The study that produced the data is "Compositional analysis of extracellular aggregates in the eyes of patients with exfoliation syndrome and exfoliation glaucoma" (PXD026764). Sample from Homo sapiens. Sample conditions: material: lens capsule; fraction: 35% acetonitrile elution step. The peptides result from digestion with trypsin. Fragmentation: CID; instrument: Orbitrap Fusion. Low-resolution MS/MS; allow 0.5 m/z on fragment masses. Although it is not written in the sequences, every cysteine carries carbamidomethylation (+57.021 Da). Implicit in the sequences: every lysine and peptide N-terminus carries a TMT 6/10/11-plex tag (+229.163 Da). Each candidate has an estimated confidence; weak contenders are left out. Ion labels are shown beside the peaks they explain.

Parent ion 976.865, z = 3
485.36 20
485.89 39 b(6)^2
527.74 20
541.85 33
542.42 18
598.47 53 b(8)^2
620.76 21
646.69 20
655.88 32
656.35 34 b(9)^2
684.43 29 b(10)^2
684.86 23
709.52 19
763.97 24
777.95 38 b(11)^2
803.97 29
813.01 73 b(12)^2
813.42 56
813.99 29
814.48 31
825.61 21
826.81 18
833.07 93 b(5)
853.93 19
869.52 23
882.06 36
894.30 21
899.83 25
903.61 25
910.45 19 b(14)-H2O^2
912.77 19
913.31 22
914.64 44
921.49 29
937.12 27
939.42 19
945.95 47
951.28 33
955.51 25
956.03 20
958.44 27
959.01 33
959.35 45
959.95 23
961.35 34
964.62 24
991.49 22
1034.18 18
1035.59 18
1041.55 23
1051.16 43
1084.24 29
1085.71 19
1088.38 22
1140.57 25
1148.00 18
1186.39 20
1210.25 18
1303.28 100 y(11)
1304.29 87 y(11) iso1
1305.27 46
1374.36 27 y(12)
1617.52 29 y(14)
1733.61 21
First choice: LYDLVHLLDGWAPN[Deamidated]LAFIETELR (confidence 45%)
Measured neutral mass: 2927.573 Da